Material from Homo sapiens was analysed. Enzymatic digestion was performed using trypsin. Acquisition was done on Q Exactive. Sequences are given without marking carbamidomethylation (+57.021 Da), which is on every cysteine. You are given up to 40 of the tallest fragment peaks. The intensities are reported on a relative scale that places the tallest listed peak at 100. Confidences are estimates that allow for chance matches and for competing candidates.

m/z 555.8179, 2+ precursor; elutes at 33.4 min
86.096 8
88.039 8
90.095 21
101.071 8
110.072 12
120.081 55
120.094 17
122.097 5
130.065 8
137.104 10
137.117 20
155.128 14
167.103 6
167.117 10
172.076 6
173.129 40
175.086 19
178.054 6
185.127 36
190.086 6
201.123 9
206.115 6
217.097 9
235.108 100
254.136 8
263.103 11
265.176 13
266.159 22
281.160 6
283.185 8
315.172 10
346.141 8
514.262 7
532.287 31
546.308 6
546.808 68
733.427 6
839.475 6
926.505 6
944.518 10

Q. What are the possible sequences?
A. R(+10)GGPPGPPISR(+10) (prob. 99%)

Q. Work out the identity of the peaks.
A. 86.096 is L/I immonium; 167.117 is y1-H2O; 185.127 is y1; 281.160 is b3; 315.172 is b7^2; 532.287 is b6; 546.808 is p-H2O^2; 733.427 is y7; 839.475 is b9; 926.505 is b10; 944.518 is y10